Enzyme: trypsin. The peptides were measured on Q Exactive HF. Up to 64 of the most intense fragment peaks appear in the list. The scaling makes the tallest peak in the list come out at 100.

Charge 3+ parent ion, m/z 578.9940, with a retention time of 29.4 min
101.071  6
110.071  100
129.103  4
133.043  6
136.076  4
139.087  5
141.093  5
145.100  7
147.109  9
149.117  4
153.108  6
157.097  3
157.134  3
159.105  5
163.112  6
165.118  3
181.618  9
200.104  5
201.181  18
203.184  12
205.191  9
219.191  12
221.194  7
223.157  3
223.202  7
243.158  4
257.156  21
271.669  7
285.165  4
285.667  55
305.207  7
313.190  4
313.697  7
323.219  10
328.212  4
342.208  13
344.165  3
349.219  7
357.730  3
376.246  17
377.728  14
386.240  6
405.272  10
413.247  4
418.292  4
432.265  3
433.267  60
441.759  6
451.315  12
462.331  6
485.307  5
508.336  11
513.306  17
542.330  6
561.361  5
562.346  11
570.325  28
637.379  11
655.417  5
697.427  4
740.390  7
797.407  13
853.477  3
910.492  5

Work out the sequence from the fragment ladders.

The precursor at m/z 578.9940 with charge 3+ has a neutral mass of 1733.960 Da.

y series, read from the C-terminus, beginning at water plus a proton (19.018):
y1 451.315: +432.297 = K(+304.21)
y2 637.379: +186.064 = E(+57.02)
y3 797.407: +160.028 = C(+57.02)
y4 910.492: +113.085 = L/I
Taking the last y ion from MH+ leaves 824.48 = a gap (residues unknown)

b series, read from the N-terminus, starting from a proton (1.007):
b1 376.246: +375.239 = A with the terminal +304.21
b2 513.306: +137.060 = H
b4 697.427: +184.121 = a gap that fits A + L/I (order open)

Across the two ladders, b 697.427 to the complement of y 910.492: 128.06 = Q

Putting the steps together: [iTRAQ8plex]-AH[gap 184.121]QLC[Carbamidomethyl]E[Carbamidomethyl]K[iTRAQ8plex]. This is not a full sequence. L = Leu or Ile.

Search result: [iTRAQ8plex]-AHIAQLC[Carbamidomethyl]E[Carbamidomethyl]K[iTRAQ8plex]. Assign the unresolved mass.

Gap 184.121 -> IA (184.121)
Peptide mass: 1733.971 Da (calculated).

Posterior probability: 0.90
Peak annotations: 451.315 [y1] | 637.379 [y2] | 797.407 [y3] | 910.492 [y4] | 376.246 [b1] | 513.306 [b2] | 257.156 [b2^2+] | 313.697 [b3^2+] | 697.427 [b4] | 349.219 [b4^2+] | 413.247 [b5^2+] | 485.307 [a2] | 101.071 [imm(Q)] | 110.071 [imm(H)] | 133.043 [imm(C(cam))]